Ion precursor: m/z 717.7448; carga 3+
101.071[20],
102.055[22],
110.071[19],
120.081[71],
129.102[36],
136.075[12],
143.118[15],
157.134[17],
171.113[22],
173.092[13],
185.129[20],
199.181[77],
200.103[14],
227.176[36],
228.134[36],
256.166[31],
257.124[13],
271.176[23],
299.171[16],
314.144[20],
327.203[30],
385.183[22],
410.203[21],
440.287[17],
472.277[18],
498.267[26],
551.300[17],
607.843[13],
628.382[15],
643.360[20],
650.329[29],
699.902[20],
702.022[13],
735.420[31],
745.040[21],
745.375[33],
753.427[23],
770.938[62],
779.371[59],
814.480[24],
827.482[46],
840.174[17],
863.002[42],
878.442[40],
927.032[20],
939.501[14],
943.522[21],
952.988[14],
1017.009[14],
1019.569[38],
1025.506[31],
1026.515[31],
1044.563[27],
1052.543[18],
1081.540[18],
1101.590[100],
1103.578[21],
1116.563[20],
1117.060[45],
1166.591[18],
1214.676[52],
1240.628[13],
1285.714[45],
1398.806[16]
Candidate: IGGAQAIAALALGTESVRPVEK
Certainty: 0.99
Close rivals: none in contention
Mods: none
Formula: C94H163N27O30
Mass error: +3.1 ppm
Explained intensity: 58%
Bond coverage: 17 of 21
Protein: Histidinol dehydrogenase (Amuc_1714, B2UMH6)
Species: Akkermansia muciniphila
Order not fixed by the main ion series: S16-V17, P19-K22
Annotated peaks: 472.277 is y4, 628.382 is y5, 814.480 is y7, 943.522 is y8, 1044.563 is y9, 1101.590 is y10, 551.300 is y10^2, 1214.676 is y11, 607.843 is y11^2, 1285.714 is y12, 643.360 is y12^2, 1398.806 is y13, 699.902 is y13^2, 735.420 is y14^2, 770.938 is y15^2, 827.482 is y16^2, 863.002 is y17^2, 927.032 is y18^2, 1019.569 is y21^2, 171.113 is b2, 228.134 is b3, 299.171 is b4, 498.267 is b6, 753.427 is b9, 129.102 is y1-18, 410.203 is b5-17, 143.118 is a2, 271.176 is a4, 157.134 is internal-AI-28, 185.129 is internal-AI, 200.103 is internal-AQ, 256.166 is internal-AIA, 257.124 is internal-GAQ, 314.144 is internal-GGAQ, 327.203 is internal-AIAA, 101.071 is Q immonium, 102.055 is E immonium

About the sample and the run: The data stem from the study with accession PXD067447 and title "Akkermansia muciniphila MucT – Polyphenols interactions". Organism(s): Akkermansia muciniphila ATCC BAA-835. Recorded for this sample: strain: MucT (ATCC BAA-835); material: cells; medium: basal medium; treatment: vehicle control; time: 21 h. Enzymatic digestion was performed using trypsin. Spectra were acquired by HCD fragmentation; the instrument was Orbitrap Exploris 480.